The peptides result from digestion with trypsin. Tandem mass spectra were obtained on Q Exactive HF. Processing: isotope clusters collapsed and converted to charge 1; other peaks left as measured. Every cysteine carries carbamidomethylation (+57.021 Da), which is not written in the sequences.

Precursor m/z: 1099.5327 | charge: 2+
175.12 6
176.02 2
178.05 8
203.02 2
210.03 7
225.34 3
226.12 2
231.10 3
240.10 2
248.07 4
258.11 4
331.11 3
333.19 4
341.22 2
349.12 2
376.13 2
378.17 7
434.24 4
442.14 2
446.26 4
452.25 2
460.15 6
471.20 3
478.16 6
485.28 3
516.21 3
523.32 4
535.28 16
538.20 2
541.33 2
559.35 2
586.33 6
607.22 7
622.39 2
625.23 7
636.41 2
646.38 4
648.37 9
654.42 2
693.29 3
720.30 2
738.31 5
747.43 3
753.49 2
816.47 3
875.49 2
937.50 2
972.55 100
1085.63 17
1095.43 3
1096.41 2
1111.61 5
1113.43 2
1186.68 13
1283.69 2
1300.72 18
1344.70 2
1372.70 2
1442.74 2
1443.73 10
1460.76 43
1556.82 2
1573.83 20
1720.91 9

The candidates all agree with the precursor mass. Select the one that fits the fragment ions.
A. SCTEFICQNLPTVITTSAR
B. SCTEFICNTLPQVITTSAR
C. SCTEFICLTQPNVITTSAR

(B)

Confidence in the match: 0.99
What each peak is: 972.55 -> y9; 1460.76 -> y13; 1573.83 -> y14; 1300.72 -> y12; 1085.63 -> y10; 535.28 -> y5; 1186.68 -> y11; 1443.73 -> y13-NH3; 648.37 -> y6; 1720.91 -> y15; 625.23 -> b5; 378.17 -> internal-TEF; 607.22 -> b5-H2O; 460.15 -> b4-H2O; 175.12 -> y1; 478.16 -> b4; 738.31 -> b6; 434.24 -> y4; 248.07 -> b2; 333.19 -> y3; 331.11 -> b3-H2O; 747.43 -> y7; 231.10 -> internal-TE; 1095.43 -> b9-H2O; 1283.69 -> y12-NH3; 720.30 -> b6-H2O; 1556.82 -> y14-NH3; 349.12 -> b3; 538.20 -> internal-CTEF; 875.49 -> y8; 376.13 -> internal-CNT; 1442.74 -> y13-H2O; 1096.41 -> b9-NH3; 1113.43 -> b9; 341.22 -> internal-QVI; 226.12 -> internal-PQ